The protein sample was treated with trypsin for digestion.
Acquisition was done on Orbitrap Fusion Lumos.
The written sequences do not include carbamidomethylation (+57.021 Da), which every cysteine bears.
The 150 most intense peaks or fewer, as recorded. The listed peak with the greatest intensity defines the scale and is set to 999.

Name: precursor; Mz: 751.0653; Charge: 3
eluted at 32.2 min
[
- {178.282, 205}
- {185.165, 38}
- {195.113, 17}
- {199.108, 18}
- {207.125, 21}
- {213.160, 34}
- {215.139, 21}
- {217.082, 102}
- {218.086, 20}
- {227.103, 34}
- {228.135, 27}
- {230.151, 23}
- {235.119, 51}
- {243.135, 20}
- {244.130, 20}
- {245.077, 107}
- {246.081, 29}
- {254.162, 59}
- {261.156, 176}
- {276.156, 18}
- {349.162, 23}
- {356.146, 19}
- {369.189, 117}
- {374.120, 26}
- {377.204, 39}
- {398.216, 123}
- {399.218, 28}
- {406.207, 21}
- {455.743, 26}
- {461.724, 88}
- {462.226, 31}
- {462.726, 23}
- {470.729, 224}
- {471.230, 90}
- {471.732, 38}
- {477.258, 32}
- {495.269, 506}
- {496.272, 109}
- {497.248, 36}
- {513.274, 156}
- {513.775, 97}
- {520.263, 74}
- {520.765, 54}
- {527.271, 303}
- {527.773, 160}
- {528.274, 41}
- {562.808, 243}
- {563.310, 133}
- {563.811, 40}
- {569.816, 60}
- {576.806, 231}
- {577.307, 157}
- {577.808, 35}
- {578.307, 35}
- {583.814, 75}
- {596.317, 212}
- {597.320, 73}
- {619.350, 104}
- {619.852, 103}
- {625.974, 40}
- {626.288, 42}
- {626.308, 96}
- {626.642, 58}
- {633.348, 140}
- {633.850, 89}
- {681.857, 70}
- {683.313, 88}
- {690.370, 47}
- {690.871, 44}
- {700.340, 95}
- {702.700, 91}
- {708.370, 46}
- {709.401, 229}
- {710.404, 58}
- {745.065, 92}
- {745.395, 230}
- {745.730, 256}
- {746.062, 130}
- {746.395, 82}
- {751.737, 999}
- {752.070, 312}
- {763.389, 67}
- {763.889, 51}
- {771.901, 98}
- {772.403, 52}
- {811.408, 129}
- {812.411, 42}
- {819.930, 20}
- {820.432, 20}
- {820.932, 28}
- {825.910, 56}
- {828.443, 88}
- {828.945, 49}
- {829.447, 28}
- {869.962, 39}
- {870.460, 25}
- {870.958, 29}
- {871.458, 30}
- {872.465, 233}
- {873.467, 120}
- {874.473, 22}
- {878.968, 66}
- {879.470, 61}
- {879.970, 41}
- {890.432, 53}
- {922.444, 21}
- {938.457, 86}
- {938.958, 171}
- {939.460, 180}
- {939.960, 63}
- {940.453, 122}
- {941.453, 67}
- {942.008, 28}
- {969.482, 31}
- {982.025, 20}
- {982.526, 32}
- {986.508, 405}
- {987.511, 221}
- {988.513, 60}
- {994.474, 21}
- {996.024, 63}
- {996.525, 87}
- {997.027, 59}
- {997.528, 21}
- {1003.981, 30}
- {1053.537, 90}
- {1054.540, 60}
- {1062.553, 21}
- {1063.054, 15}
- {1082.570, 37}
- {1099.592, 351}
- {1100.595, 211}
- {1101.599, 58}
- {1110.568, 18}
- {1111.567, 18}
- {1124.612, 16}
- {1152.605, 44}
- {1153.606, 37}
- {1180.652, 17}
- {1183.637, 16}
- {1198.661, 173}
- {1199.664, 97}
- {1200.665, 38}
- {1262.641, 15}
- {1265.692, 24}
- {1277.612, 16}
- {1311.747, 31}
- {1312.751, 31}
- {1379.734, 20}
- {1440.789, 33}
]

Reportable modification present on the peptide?
None.

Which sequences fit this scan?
{"RPDQEGKEIVLNYLTPHNK": "99%"}

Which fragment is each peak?
- y2, 261.16
- y3, 398.22
- y4, 495.27
- y5, 596.32
- y6, 709.40
- y7, 872.47
- y8, 986.51
- y9, 1099.59
- y10, 1198.66
- y11, 1311.75
- y12, 1440.79
- y16++, 942.01
- b2, 254.16
- b3, 369.19
- b4, 497.25
- b5, 626.29
- b6, 683.31
- b7, 811.41
- b7++, 406.21
- b8++, 470.73
- b9, 1053.54
- b9++, 527.27
- b10, 1152.61
- b10++, 576.81
- b11, 1265.69
- b11++, 633.35
- b12, 1379.73
- b12++, 690.37
- b13++, 771.90
- b14++, 828.44
- b15++, 878.97
- b17++, 996.02
- y2-NH3, 244.13
- y4-H2O, 477.26
- y8-NH3, 969.48
- y9-NH3, 1082.57
- y10-H2O, 1180.65
- b8-H2O, 922.44
- b8-H2O++, 461.72
- b12-NH3++, 681.86
- b13-NH3++, 763.39
- b14-NH3++, 819.93
- b15-H2O++, 869.96
- a10, 1124.61
- precursor-H2O+++, 745.07
- precursor-NH3+++, 745.40
- int IV-CO, 185.17
- int TP, 199.11
- int PH-CO, 207.13
- int IV, 213.16
- int LT, 215.14
- int LN, 228.14
- int PH, 235.12
- int EI, 243.14
- int PHN, 349.16
- y3 13C, 399.22
- b8-H2O++ 13C, 462.23
- b8-H2O++ 13C2, 462.73
- b8++ 13C, 471.23
- b8++ 13C2, 471.73
- y4 13C, 496.27
- b9++ 13C, 527.77
- b9++ 13C2, 528.27
- b10++ 13C, 577.31
- b10++ 13C2, 577.81
- b10++ 13C3, 578.31
- y5 13C, 597.32
- b11++ 13C, 633.85
- b12++ 13C, 690.87
- y6 13C, 710.40
- precursor-NH3+++ 13C, 745.73
- precursor-NH3+++ 13C2, 746.06
- precursor-NH3+++ 13C3, 746.40
- b13-NH3++ 13C, 763.89
- b13++ 13C, 772.40
- b7 13C, 812.41
- b14-NH3++ 13C, 820.43
- b14-NH3++ 13C2, 820.93
- b14++ 13C, 828.95
- b14++ 13C2, 829.45
- b15-H2O++ 13C, 870.46
- b15-H2O++ 13C2, 870.96
- b15-H2O++ 13C3, 871.46
- y7 13C, 873.47
- y7 13C2, 874.47
- b15++ 13C, 879.47
- b15++ 13C2, 879.97
- y8 13C, 987.51
- y8 13C2, 988.51
- b17++ 13C, 996.53
- b17++ 13C2, 997.03
- b17++ 13C3, 997.53
- b9 13C, 1054.54
- y9 13C, 1100.60
- y9 13C2, 1101.60
- b10 13C, 1153.61
- y10 13C, 1199.66
- y10 13C2, 1200.67
- y11 13C, 1312.75

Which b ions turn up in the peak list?
b2, b3, b4, b5, b6, b7, b8, b9, b10, b11, b12, b13, b14, b15 and b17.

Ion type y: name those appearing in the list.
y2, y3, y4, y5, y6, y7, y8, y9, y10, y11, y12 and y16.

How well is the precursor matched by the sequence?
By calculation the m/z is 751.0658, which means an error of -0.7 ppm.

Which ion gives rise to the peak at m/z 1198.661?
m/z 1198.661 is identified as y10, representing the last 10 residues (VLNYLTPHNK), charge 1+.